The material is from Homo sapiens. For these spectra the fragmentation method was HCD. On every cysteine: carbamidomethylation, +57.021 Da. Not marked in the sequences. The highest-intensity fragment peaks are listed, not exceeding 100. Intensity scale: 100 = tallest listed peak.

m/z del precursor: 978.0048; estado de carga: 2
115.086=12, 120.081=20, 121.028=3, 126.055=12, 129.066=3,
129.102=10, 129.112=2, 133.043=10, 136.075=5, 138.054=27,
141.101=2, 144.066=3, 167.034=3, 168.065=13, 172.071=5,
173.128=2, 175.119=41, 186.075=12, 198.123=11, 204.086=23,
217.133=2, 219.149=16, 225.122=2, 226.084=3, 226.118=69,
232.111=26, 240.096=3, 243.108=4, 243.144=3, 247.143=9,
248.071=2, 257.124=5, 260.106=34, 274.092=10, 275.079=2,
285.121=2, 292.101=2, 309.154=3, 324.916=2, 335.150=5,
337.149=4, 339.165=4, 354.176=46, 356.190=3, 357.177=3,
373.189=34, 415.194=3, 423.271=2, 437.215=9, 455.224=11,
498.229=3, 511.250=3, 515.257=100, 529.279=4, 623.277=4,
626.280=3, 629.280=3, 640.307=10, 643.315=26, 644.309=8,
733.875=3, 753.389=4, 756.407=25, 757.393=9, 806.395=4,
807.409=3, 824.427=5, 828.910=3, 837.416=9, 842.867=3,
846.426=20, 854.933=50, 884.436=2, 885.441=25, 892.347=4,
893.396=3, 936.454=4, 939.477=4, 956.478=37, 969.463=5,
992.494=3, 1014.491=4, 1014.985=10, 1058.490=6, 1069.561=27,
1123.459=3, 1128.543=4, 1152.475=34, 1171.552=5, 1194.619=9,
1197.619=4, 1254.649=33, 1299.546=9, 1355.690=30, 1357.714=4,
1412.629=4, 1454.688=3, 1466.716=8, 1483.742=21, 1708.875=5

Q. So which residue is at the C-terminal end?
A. Arginine (R).

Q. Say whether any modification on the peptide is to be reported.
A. No modifications to list.

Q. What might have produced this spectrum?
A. VFPQQTGQLAELQPQDR, probability 99%

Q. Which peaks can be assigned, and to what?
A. y4 at 515.257, int. PQ at 226.118, y15++ at 854.933, int. PQQ at 354.176, y1 at 175.119, y8 at 956.478, int. FPQ at 373.189, y11 at 1254.649, y12 at 1355.690, y9 at 1069.561, y5 at 643.315, y7 at 885.441, y13 at 1483.742, y15-NH3++ at 846.426, immonium F at 120.081, a2 at 219.149, int. PQ-CO at 198.123, b4-NH3 at 455.224, int. PQQTGQ at 640.307, b2 at 247.143, y13-NH3 at 1466.716, int. QQ at 257.124, y10 at 1197.619, int. QQTG at 415.194, y4-NH3 at 498.229, immonium R at 129.112

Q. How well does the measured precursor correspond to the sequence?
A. The computed m/z is 978.0027; the error is therefore +2.2 ppm.

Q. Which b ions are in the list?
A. b2.

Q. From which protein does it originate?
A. Hepcidin (HAMP, P81172), residues 26 to 42.